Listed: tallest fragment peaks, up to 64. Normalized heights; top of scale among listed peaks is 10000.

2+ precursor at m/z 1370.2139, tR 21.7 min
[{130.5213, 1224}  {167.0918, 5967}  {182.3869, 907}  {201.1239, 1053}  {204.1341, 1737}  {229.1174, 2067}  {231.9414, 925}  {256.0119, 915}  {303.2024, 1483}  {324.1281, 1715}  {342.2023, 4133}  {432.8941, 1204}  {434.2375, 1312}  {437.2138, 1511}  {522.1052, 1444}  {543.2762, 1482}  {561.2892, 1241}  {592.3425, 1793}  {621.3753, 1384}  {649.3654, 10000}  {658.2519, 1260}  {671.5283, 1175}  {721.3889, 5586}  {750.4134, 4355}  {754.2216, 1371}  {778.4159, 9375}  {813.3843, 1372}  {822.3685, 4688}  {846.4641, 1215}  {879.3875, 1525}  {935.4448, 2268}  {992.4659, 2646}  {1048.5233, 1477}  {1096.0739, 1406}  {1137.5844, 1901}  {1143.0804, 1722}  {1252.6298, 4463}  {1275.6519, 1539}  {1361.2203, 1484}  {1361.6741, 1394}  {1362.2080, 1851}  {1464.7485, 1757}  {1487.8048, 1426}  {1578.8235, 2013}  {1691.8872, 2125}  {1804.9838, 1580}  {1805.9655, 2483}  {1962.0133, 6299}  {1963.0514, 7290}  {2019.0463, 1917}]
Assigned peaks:
y5 561.29
y7 822.37
y8 935.44
y9 1048.52
y11 1275.65
y13 1487.80
y17 1962.01
y19++ 1143.08
b2 229.12
b3 342.20
b5 649.37
b6 778.42
b9 1137.58
b10 1252.63
b12 1464.75
b13 1578.82
b14 1691.89
b14++ 846.46
b15 1804.98
y5-H2O 543.28
a2 201.12
a6 750.41
prec-H2O++ 1361.22
int. H[Carbamidomethyl]E 324.13
int. LH[Carbamidomethyl]E 437.21
Top hit: DLLLH[Carbamidomethyl]EPYVDLVNLLLTC[Carbamidomethyl]GEEVK
Estimated probability: 70%

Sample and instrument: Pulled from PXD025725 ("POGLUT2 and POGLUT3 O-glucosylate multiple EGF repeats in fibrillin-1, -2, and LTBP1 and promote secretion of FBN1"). Sample: Homo sapiens. Conditions of this sample: strain: HEK293T; material: recombinant protein purified from conditioned medium; genotype: wild type; protein: FBN1 N-terminal fragment. The digesting enzyme was trypsin. Measured on Q Exactive (HCD).